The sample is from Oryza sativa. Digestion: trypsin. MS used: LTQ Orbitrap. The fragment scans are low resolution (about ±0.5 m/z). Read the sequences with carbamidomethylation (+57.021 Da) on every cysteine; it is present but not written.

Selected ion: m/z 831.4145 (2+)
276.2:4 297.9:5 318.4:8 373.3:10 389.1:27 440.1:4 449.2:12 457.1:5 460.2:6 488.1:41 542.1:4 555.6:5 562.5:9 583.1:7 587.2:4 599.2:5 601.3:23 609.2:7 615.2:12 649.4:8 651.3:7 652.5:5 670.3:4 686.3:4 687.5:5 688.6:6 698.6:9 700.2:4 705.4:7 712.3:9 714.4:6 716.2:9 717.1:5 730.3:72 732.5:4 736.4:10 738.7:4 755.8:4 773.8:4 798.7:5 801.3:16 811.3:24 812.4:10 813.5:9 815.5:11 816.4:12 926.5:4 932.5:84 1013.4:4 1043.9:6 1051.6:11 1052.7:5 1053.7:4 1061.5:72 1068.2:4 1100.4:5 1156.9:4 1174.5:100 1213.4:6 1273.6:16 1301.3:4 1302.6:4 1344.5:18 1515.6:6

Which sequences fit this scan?
DCLVLEVPSSLMGNK
Chance of being right: 0.99
Other candidates: n/a

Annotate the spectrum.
{"318.4": "y3", "389.1": "b3", "449.2": "y4", "460.2": "a4", "488.1": "b4", "562.5": "y5", "583.1": "b5-H2O", "601.3": "b5", "649.4": "y6", "712.3": "b6-H2O", "730.3": "b6", "736.4": "y7", "773.8": "y14++", "811.3": "b7-H2O", "812.4": "b7-H2O 13C", "815.5": "y8-H2O", "816.4": "y8-NH3", "926.5": "b8", "932.5": "y9", "1013.4": "b9", "1061.5": "y10", "1100.4": "b10", "1174.5": "y11", "1213.4": "b11", "1273.6": "y12", "1344.5": "b12", "1515.6": "b14"}

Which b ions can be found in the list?
b3, b4, b5, b6, b8, b9, b10, b11, b12 and b14.

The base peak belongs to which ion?
Ion y11 is the peak at m/z 1174.5: the last 11 residues (LEVPSSLMGNK), charge 1+.

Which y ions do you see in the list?
y3, y4, y5, y6, y7, y9, y10, y11, y12 and y14.